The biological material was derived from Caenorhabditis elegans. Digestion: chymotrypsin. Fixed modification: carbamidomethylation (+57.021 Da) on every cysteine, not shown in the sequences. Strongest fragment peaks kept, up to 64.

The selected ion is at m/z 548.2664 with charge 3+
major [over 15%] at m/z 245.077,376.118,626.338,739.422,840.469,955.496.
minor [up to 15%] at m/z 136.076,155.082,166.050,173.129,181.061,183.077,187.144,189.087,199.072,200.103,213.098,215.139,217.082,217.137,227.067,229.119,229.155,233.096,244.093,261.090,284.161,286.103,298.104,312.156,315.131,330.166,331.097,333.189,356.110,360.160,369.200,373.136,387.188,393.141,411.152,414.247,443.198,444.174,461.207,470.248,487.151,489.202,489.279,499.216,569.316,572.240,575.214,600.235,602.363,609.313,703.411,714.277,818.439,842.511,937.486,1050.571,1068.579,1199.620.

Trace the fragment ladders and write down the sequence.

The precursor m/z of 548.2664 at charge 3+ translates to a neutral mass of 1641.777 Da.

y ladder from the C-terminus, baseline water + proton = 19.018:
y2 213.098: +194.080 = a gap that may be G + H (this step gives no order)
y3 369.200: +156.102 = R
y4 470.248: +101.048 = T
y5 569.316: +99.068 = V
y6 626.338: +57.022 = G
y7 739.422: +113.084 = L/I
y8 840.469: +101.047 = T
y9 955.496: +115.027 = D
y10 1068.579: +113.083 = L/I
y11 1199.620: +131.041 = M
From the final y ion to the full peptide (MH+): 443.16 = a gap of unknown composition

Here is the b series, read from the N-terminus and starting from a proton (1.007):
b2 200.103: +199.096 = a gap that may be A + Q (this step gives no order)
b3 315.131: +115.028 = D
b4 444.174: +129.043 = E
b5 575.214: +131.040 = M

That gives {199.096}DEMLDTLGVTR{194.080}; these steps do not settle the rest. I and L are not distinguished.

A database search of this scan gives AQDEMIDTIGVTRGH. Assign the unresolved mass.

199.096: AQ, 199.096 by calculation
194.080: GH, 194.080 by calculation
The whole peptide comes to 1641.778 Da, against 1641.777 measured.

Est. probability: 0.99
Annotation: b2-NH3 = 183.077; internal-TI-CO = 187.144; internal-DT-CO = 189.087; internal-DT-H2O = 199.072; b2 = 200.103; y2 = 213.098; internal-TI = 215.139; internal-DT = 217.082; internal-DE-H2O = 227.067; internal-ID = 229.119; internal-EM-CO = 233.096; internal-QD = 244.093; internal-DE = 245.077; internal-EM = 261.090; b3-NH3 = 298.104; internal-IDT-H2O = 312.156; b3 = 315.131; internal-IDT = 330.166; internal-MID = 360.160; y3 = 369.200; internal-QDE = 373.136; internal-DEM = 376.118; internal-DTIG = 387.188; internal-GVTR = 414.247; b4 = 444.174; internal-MIDT = 461.207; y4 = 470.248; internal-DEMI = 489.202; y5 = 569.316; b5 = 575.214; y6-NH3 = 609.313; y6 = 626.338; y7 = 739.422; y8 = 840.469; y9-H2O = 937.486; y9 = 955.496; y10-H2O = 1050.571; y10 = 1068.579; y11 = 1199.620